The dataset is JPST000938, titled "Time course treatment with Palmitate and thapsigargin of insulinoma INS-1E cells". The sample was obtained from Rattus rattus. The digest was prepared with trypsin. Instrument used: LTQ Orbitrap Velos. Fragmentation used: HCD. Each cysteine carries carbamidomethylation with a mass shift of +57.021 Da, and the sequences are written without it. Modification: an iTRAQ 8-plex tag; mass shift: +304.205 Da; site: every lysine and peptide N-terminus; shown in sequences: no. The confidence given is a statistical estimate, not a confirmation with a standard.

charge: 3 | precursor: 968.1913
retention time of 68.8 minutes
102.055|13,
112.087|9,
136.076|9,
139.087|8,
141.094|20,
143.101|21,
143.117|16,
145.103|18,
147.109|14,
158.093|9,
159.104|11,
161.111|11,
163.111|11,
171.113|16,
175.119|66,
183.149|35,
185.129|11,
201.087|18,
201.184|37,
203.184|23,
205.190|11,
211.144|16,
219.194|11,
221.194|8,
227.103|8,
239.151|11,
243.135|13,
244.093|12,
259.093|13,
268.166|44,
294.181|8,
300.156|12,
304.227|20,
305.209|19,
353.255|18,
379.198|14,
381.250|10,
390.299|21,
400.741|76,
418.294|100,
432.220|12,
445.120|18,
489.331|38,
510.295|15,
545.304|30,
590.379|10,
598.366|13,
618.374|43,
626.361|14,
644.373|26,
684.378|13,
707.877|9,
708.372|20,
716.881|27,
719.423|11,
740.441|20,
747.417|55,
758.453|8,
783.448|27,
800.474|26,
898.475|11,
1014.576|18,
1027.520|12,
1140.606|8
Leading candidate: LAEEPLGLEVDQFLEDVRLQER
Estimated probability: 90%
PTMs: only the fixed ones | Chemical formula: C121[13C]7H208N33[15N]O42 | Mass error: +4.5 ppm | Order not shown by the fragments: P5-G7, L8-D11, Q12-D16, V17-R18, Q20-E21
Fragment matches:
102.055 immonium E
112.087 immonium R-NH3
143.117 LG-CO internal
158.093 y1-NH3
171.113 LG internal
175.119 y1
183.149 PL-CO internal
201.087 AE internal
211.144 PL internal
227.103 EP internal
243.135 LE internal
244.093 DQ internal
259.093 EE internal
268.166 PLG internal
300.156 GLE internal
305.209 cleaved tag
381.250 PLGL internal
390.299 a1
400.741 y6^2
418.294 b1
432.220 y3
489.331 b2
510.295 PLGLE internal
545.304 y4
590.379 a3
618.374 b3
684.378 y5-NH3
707.877 y11-H2O^2
708.372 y11-NH3^2
716.881 y11^2
719.423 a4
747.417 b4
783.448 y6-NH3
800.474 y6
898.475 y7-NH3
1014.576 b7
1027.520 y8-NH3
1140.606 y9-NH3